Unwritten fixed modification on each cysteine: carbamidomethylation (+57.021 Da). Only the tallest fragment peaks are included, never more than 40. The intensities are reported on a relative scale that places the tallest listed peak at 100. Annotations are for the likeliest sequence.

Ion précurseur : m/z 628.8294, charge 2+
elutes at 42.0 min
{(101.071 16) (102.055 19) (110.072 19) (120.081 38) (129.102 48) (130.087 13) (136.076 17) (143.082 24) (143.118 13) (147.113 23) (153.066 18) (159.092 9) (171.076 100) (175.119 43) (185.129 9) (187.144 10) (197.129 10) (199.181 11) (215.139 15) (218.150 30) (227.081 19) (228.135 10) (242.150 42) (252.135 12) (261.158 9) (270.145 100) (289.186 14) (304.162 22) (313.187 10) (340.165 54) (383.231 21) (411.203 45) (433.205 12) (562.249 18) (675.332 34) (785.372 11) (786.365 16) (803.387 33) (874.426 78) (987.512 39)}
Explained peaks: b2 = 171.076, b3 = 270.145, y7 = 874.426, y1 = 175.119, a3 = 242.150, y8 = 987.512, y5 = 675.332, y6 = 803.387, a2 = 143.082, y2 = 304.162, b4 = 383.231, E immonium = 102.055, y4 = 562.249, b2-H2O = 153.066, Q immonium = 101.071, y6-NH3 = 786.365, y3 = 433.205, b3-H2O = 252.135, y6-H2O = 785.372, int. LAQ = 313.187, int. LA = 185.129
Proposed sequence: (ac)-AGVLAQLEEER 85%
Formula: C53H89N15O20
Monoisotopic mass: 1255.6408 Da
Precursor mass error: +2.7 ppm
Bonds covered: 9 of 10
Protein: Myosin-14 (MYH14, Q7Z406)
Location: 789-799
Organism: Homo sapiens
Precursor neutral mass: 1255.644 Da

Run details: The sample derives from Homo sapiens. Digestion of the proteins employed trypsin. The instrument was Q Exactive HF, and the fragmentation method was HCD.